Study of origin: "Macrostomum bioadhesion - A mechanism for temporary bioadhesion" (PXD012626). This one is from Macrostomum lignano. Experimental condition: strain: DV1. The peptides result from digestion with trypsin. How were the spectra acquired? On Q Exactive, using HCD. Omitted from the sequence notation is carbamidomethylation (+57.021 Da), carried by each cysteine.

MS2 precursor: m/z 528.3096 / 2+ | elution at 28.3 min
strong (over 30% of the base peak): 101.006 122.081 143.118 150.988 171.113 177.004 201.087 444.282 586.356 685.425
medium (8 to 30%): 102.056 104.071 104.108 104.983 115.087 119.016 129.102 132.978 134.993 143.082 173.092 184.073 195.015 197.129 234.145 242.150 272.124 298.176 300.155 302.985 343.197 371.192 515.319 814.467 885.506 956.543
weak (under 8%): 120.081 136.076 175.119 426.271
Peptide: VAAEVAAPLSK
Conf.: firm
Elemental formula: C47H82N12O15; Order not fixed by the main ion series: P8-L9, S10-K11
What each peak is: 234.145 [y2], 444.282 [y4], 515.319 [y5], 586.356 [y6], 685.425 [y7], 814.467 [y8], 885.506 [y9], 956.543 [y10], 171.113 [b2], 242.150 [b3], 371.192 [b4], 129.102 [y1-18], 426.271 [y4-18], 143.118 [a2], 343.197 [a4], 115.087 [int(AA-28)], 143.082 [int(AA)], 173.092 [int(AE-28)], 201.087 [int(AE)], 272.124 [int(AAE)], 298.176 [int(PLS)], 300.155 [int(AEV)], 102.056 [imm. E]